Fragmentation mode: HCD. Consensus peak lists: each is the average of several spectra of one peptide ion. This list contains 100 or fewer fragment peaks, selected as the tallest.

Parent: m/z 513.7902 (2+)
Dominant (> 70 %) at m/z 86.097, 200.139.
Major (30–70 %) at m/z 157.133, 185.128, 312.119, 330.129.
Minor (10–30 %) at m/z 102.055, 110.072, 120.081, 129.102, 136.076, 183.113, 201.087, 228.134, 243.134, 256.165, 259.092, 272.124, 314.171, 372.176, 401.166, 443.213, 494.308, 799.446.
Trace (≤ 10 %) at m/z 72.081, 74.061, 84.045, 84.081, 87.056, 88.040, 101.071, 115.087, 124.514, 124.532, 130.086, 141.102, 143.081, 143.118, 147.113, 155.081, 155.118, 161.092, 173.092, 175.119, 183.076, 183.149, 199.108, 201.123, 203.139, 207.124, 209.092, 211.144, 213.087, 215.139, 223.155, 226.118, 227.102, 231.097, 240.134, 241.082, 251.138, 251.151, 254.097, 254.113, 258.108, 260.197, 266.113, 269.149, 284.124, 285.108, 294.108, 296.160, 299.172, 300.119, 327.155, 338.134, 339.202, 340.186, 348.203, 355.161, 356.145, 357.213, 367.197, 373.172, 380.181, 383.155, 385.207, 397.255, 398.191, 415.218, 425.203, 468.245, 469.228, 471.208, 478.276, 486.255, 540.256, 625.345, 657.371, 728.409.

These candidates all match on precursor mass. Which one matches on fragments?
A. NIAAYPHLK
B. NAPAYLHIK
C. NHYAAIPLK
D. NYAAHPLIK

A, NIAAYPHLK. The counts of b and y ions that match are 9 for A, 3 for B, 2 for C and 2 for D.

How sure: very high
Labelled peaks: [(86.097, "imm. L/I"), (200.139, "a2"), (494.308, "y4"), (136.076, "imm. Y"), (228.134, "b2"), (799.446, "y7"), (110.072, "imm. H"), (129.102, "y1-H2O"), (256.165, "internal IAA"), (84.081, "imm. K-NH3"), (147.113, "y1"), (728.409, "y6"), (299.172, "b3"), (130.086, "y1-NH3"), (397.255, "y3"), (87.056, "a1"), (657.371, "y5"), (348.203, "internal PHL"), (260.197, "y2")]